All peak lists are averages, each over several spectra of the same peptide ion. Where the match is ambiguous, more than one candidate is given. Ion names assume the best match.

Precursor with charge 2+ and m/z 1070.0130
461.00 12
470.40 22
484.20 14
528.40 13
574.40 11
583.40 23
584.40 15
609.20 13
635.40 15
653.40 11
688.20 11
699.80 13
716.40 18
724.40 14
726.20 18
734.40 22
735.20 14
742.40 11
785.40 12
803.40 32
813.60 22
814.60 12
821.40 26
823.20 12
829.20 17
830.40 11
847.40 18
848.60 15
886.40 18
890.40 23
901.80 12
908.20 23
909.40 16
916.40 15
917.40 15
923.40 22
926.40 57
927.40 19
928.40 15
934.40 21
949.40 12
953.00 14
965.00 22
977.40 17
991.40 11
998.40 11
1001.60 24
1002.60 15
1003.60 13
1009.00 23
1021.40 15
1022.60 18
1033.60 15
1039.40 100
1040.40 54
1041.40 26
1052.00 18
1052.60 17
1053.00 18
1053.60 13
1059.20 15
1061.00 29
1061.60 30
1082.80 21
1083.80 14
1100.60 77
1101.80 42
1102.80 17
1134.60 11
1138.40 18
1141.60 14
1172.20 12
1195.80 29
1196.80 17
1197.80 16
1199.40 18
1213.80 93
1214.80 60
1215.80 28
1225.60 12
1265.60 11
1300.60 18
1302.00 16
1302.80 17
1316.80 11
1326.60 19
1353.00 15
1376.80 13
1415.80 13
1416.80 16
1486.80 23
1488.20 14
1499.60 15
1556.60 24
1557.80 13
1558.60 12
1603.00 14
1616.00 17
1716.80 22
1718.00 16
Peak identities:
ion	m/z
y7	724.40
y9	926.40
y10	1039.40
y11	1138.40
y12	1225.60
y13	1326.60
y15	1556.60
b4	470.40
b5	583.40
b7	813.60
b9	1001.60
b10	1100.60
b11	1213.80
b13	1415.80
b14	1486.80
b16	1716.80
y10-H2O	1021.40
b11-H2O	1195.80
a7	785.40
precursor-H2O++	1061.00
b7 iso1	814.60
y9 iso1	927.40
b9 iso1	1002.60
y10 iso1	1040.40
b11-H2O iso1	1196.80
b11 iso1	1214.80
b16 iso1	1718.00
Potential peptides: {"VKEIITETSVISDADDTESS": "near certain, 99%"}
Mods: none
Elemental formula: C88H147N21O40
Calculated monoisotopic mass: 2138.0114 Da
Share of listed intensity explained: 41%
Cleavages seen: 10 of 19
Residues whose order the peaks leave open: V1-I4, T6-E7, S12-D13, T17-S20

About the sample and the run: The sample was obtained from Danio rerio. The experiment used CID for fragmentation. Fragments were measured at unit resolution, so match them within 0.5 m/z.